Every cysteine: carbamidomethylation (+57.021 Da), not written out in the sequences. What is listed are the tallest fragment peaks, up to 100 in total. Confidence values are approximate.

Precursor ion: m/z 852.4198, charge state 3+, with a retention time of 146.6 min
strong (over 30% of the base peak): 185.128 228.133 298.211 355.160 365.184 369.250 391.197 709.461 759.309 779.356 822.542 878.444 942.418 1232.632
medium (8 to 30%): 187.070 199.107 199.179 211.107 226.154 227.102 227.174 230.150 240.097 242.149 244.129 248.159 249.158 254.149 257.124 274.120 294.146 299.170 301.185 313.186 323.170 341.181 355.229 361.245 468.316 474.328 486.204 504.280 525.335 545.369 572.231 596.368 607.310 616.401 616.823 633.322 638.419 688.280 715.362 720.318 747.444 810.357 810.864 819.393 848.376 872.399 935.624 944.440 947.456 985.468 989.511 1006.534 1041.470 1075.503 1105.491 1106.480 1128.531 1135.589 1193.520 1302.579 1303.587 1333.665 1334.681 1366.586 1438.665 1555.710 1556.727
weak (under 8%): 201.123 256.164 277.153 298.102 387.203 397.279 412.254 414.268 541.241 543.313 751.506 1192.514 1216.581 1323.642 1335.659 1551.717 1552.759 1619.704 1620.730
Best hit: VQYLEGEQQFTPEQMMAALLTK
Estimated confidence: very high
Mods: none
Elemental formula: C113H179N27O36S2
Bond coverage: 17 of 21
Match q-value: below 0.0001
Measured neutral mass: 2554.238 Da
Order taken from the database: V1-Q2, G6-E7, Q14-M15, T21-K22
Assignments: 248.159 is y2, 361.245 is y3, 474.328 is y4, 545.369 is y5, 616.401 is y6, 747.444 is y7, 1006.534 is y9, 1135.589 is y10, 1232.632 is y11, 616.823 is y11++, 1333.665 is y12, 228.133 is b2, 391.197 is b3, 504.280 is b4, 633.322 is b5, 819.393 is b7, 947.456 is b8, 1075.503 is b9, 1323.642 is b11, 230.150 is y2-H2O, 989.511 is y9-NH3, 211.107 is b2-NH3, 256.164 is int AAL, 274.120 is int MAA, 298.211 is int ALL, 355.160 is int PEQ, 369.250 is int AALL, 387.203 is int MAAL, 486.204 is int PEQM, 688.280 is int PEQMMA

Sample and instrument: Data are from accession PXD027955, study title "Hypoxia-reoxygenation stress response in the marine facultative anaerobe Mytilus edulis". This one is from Mytilus edulis. Recorded for this sample: material: digestive gland mitochondria; extract: phosphoprotein enrichment; treatment: hypoxia-reoxygenation (10 min anoxia, 15 min reoxygenation). Enzymatic digestion was performed using trypsin. MS/MS acquired on Q Exactive.